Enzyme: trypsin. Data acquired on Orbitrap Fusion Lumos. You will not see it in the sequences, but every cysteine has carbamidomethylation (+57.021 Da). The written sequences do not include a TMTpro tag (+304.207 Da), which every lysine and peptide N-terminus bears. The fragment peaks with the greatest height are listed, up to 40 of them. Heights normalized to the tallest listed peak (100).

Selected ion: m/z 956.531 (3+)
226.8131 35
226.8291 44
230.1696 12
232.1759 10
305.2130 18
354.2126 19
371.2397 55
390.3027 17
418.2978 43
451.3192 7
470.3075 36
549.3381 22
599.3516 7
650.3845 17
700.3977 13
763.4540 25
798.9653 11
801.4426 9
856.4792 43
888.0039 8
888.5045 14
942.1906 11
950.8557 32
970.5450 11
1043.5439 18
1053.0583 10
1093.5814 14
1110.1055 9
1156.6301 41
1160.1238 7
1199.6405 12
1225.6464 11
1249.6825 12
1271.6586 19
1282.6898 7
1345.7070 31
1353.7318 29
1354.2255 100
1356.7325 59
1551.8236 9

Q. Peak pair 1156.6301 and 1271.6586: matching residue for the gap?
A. The gap is 115.0285, which matches aspartate (D), residue mass 115.0269.

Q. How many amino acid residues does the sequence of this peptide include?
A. It has 20 residues.

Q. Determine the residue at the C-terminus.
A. R, arginine.

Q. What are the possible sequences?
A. IMTLSNEKADINQTTEVPVR [0.99]

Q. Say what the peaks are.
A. [(305.2130, "cleaved tag"), (354.2126, "y_3-NH3"), (371.2397, "y_3"), (390.3027, "a_1"), (418.2978, "b_1"), (470.3075, "y_4"), (549.3381, "b_2"), (599.3516, "y_5"), (650.3845, "b_3"), (700.3977, "y_6"), (763.4540, "b_8^2"), (798.9653, "b_9^2"), (801.4426, "y_7"), (856.4792, "b_10^2"), (888.0039, "y_13^2"), (888.5045, "y_13^2 isotope"), (950.8557, "parent-NH3^3"), (1043.5439, "y_9"), (1053.0583, "y_16^2"), (1093.5814, "b_7"), (1156.6301, "y_10"), (1160.1238, "y_18^2"), (1199.6405, "b_16^2"), (1225.6464, "y_19^2"), (1271.6586, "y_11")]

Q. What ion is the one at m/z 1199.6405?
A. The signal at m/z 1199.6405 is annotated b_16^2: the first 16 residues (IMTLSNEKADINQTTE), charge 2+.